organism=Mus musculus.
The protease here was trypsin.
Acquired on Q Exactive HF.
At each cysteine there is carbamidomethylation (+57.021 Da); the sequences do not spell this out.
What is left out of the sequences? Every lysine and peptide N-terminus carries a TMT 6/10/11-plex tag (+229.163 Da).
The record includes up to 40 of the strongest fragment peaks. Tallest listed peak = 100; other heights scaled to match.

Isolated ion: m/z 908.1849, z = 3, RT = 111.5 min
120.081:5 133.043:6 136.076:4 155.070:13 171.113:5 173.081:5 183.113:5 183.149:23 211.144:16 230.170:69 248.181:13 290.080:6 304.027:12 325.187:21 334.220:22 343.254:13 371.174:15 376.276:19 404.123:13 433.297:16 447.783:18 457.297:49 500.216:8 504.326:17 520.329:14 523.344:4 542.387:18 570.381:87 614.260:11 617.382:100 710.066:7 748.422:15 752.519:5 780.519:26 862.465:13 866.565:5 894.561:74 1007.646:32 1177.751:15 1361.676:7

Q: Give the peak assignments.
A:
376.276	y1
433.297	y2
520.329	y3
617.382	y4
748.422	y5
862.465	y6
1361.676	y10
343.254	b1
457.297	b2
570.381	b3
780.519	b5
894.561	b6
1007.646	b7
1177.751	b9
542.387	a3
752.519	a5
866.565	a6
171.113	internal IG
183.149	internal LP-CO
211.144	internal LP
290.080	internal CE
325.187	internal NLP
371.174	internal PLC
404.123	internal CEN
500.216	internal PLCE
614.260	internal PLCEN
133.043	imm C(cam)
230.170	whole tag

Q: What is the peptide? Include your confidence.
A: {"LNLPINIIGLAPLCENMPSGK": "99%"}

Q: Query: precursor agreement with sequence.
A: Error in ppm: +0.1 (calculated m/z 908.1848).

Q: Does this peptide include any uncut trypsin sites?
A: No site was missed.